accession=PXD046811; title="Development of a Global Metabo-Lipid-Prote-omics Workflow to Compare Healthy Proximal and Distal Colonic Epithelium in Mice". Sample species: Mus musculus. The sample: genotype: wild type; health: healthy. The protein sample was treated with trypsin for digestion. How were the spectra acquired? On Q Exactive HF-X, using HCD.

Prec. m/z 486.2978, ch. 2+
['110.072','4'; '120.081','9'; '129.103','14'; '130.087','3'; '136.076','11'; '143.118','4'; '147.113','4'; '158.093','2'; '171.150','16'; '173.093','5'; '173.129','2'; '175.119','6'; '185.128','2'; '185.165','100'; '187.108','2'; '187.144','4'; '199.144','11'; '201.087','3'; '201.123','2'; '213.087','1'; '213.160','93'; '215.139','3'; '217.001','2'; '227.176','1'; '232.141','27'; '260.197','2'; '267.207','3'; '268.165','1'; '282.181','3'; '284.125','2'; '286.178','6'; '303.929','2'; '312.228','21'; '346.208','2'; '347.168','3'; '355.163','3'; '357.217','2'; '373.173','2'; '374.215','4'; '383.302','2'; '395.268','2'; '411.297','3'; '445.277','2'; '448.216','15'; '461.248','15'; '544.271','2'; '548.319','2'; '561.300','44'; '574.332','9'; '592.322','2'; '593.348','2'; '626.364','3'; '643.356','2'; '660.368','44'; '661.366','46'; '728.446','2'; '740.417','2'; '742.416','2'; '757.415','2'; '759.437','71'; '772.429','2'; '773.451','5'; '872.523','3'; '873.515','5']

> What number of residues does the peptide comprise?
Its length is 9 residues.

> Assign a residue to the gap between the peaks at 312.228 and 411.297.
They sit 99.069 apart, and that matches valine (V) (residue mass 99.068).

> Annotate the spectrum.
y1 175.12; y2 232.14; y3 347.17; y4 448.22; y5 561.30; y6 660.37; y7 759.44; y8 872.52; b2 213.16; b3 312.23; b4 411.30; y1-17 158.09; y5-17 544.27; y7-17 742.42; a2 185.17; a4 383.30; int(VV-28) 171.15; int(IT-28) 187.14; int(VV) 199.14; int(IT) 215.14

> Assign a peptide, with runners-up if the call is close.
1. VIVVITDGR (0.99)
Likely interfering peptide: VLVSLSAAGR/2 at m/z 486.79, with y4 374.22; y5 461.25; y6 574.33; y7 661.37; y9 873.52